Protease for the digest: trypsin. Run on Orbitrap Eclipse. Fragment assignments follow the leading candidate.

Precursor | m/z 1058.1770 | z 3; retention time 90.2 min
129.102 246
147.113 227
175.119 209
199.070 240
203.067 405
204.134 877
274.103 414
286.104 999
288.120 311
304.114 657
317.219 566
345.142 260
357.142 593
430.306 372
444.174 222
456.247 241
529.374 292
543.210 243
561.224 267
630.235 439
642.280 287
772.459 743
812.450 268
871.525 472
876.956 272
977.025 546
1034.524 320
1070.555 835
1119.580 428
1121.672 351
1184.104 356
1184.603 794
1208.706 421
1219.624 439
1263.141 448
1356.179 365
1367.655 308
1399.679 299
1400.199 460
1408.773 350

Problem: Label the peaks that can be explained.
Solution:
ion	m/z
y1 +K	147.11
y2 +G	204.13
y3 +I	317.22
y4 +L	430.31
y5 +V	529.37
y8 +GAD	772.46
y9 +V	871.53
y11 +HL	1121.67
y12 +S	1208.71
y14 +EA	1408.77
y16^2+ +SQ	812.45
y17^2+ +E	876.96
y19^2+ +SL	977.03
y20^2+ +D	1034.52
y22^2+ +VA	1119.58
y23^2+ +E	1184.10
y24^2+ +A	1219.62
y25^2+ +S	1263.14
y27^2+ +GE	1356.18
y28^2+ +S	1399.68
b2 +SD	203.07
b3 +T	304.11
y1-18	129.10
b3-18	286.10
b4-18	357.14
b5-18	444.17
b7-18	630.24
internal SGE	274.10
internal DTA	288.12
internal ESQ	345.14
y23^2+ isotope	1184.60

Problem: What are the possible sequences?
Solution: SDTASGESAEVADSLESQEASHLVGADVLIGK
Assignment confidence: confident, 99%